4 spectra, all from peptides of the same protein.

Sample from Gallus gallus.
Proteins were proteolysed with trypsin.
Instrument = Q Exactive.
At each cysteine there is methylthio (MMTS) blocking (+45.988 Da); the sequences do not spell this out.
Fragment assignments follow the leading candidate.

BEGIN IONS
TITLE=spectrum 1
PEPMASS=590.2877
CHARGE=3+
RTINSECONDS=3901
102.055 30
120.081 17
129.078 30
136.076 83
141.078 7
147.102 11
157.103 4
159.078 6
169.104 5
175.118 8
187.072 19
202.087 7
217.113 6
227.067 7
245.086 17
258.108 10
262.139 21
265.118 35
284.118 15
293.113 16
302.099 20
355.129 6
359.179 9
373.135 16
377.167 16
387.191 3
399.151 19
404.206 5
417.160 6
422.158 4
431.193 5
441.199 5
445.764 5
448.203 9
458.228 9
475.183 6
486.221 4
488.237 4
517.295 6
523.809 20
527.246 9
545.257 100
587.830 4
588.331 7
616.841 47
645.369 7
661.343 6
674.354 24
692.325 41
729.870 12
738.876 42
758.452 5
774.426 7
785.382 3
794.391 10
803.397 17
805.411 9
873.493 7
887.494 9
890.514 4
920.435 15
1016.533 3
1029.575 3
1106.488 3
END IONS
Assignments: 102.055 [immonium E], 136.076 [immonium Y], 175.118 [y1], 265.118 [a2], 293.113 [b2], 302.099 [internal-EDG], 422.158 [b3], 445.764 [y7²⁺], 523.809 [y9²⁺], 588.331 [y10²⁺], 616.841 [y11²⁺], 661.343 [y5-NH3], 674.354 [y12²⁺], 729.870 [y13-H2O²⁺], 738.876 [y13²⁺], 774.426 [y6-NH3], 794.391 [y14-H2O²⁺], 803.397 [y14²⁺], 873.493 [y7-NH3], 890.514 [y7], 1029.575 [y9-NH3]
Likeliest peptide: YEEDGEGVVLYRPSR
Assignment confidence: 99%
Competing matches: -

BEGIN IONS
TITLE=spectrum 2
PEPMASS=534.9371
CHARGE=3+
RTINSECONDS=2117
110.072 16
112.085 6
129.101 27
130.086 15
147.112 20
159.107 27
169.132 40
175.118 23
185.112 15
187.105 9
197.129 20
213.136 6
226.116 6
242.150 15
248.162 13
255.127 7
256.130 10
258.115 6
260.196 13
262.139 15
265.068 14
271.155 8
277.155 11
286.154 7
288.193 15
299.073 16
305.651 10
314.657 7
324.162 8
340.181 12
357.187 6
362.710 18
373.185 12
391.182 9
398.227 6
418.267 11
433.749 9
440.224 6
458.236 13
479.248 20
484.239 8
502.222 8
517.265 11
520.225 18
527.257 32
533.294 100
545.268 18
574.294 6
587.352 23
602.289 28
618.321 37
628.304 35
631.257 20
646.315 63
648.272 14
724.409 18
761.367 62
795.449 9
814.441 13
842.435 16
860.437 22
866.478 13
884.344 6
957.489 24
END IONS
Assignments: 129.101 [y1-H2O], 130.086 [y1-NH3], 147.112 [y1], 169.132 [internal-PV-CO], 197.129 [internal-PV], 242.150 [internal-LQ], 262.139 [y2], 286.154 [b2], 314.657 [b6-H2O²⁺], 357.187 [b3], 391.182 [y3], 440.224 [b4-H2O], 458.236 [b4], 479.248 [y8²⁺], 520.225 [y4], 527.257 [b5-H2O], 545.268 [b5], 618.321 [a6], 628.304 [b6-H2O], 631.257 [y5-NH3], 646.315 [b6], 761.367 [y6], 814.441 [a8], 842.435 [b8], 860.437 [y7], 957.489 [y8]
Likeliest peptide: REATSTPVLQEEDK
Assignment confidence: 99%
Competing matches: -

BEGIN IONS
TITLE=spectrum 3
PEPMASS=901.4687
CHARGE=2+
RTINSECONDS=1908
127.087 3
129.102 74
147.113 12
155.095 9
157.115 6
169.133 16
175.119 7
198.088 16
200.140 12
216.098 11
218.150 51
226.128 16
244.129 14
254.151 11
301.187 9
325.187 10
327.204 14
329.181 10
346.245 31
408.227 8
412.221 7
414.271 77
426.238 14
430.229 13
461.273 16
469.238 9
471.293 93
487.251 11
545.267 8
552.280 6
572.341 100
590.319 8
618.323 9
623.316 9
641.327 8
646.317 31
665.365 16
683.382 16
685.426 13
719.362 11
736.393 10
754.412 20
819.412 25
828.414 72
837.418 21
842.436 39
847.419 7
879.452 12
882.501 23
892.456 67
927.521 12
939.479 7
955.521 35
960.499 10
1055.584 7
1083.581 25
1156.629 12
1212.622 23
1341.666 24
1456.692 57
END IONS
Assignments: 129.102 [y1-H2O], 147.113 [y1], 200.140 [y2-H2O], 218.150 [y2], 244.129 [internal-DK], 346.245 [y3], 461.273 [y4], 545.267 [b5], 590.319 [y5], 618.323 [a6], 646.317 [b6], 719.362 [y6], 819.412 [b15-H2O²⁺], 828.414 [b15²⁺], 842.436 [b8], 847.419 [y7], 892.456 [prec-H2O²⁺], 927.521 [a9], 955.521 [b9], 960.499 [y8], 1055.584 [a10], 1083.581 [b10], 1156.629 [y10], 1212.622 [b11], 1341.666 [b12], 1456.692 [b13]
Likeliest peptide: REATSTPVLQEEDKAK
Assignment confidence: 99%
Competing matches: -

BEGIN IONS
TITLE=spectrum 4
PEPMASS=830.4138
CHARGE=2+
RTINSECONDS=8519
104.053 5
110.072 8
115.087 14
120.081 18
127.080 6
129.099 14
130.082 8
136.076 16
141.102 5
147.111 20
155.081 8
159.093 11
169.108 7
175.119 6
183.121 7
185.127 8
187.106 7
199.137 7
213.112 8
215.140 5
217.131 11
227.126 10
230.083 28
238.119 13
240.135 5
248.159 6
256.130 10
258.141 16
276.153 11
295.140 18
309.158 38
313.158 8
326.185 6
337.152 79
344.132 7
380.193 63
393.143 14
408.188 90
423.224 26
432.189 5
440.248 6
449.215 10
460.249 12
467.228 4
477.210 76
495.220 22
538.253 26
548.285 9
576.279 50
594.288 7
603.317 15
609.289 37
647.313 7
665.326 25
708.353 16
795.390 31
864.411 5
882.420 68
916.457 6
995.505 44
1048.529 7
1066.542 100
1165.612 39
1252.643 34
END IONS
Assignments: 120.081 [immonium F], 147.111 [y1], 155.081 [a2], 185.127 [internal-AL], 187.106 [internal-SV], 238.119 [internal-PAS-H2O], 256.130 [internal-PAS], 276.153 [y2], 309.158 [a4], 337.152 [b4], 380.193 [a5], 408.188 [b5], 423.224 [y3], 467.228 [a6], 477.210 [b6-H2O], 495.220 [b6], 538.253 [y4], 576.279 [b7-H2O], 594.288 [b7], 609.289 [y5], 647.313 [b8-H2O], 665.326 [b8], 708.353 [y6], 795.390 [y7], 864.411 [y8-H2O], 882.420 [y8], 995.505 [y9], 1048.529 [y10-H2O], 1066.542 [y10], 1165.612 [y11], 1252.643 [y12]
Likeliest peptide: (pyro)-QAGPASVALSSVADFEK
Assignment confidence: 99%
Competing matches: -

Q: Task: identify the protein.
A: Protein disulfide-isomerase A3 (PDIA3, Q8JG64).

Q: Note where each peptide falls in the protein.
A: QAGPASVALSSVADFEK (129-145), YEEDGEGVVLYRPSR (194-208), REATSTPVLQEEDK (480-493), REATSTPVLQEEDKAK (480-495).

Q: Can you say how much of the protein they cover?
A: They cover 10% of the protein, 48 of its 505 residues.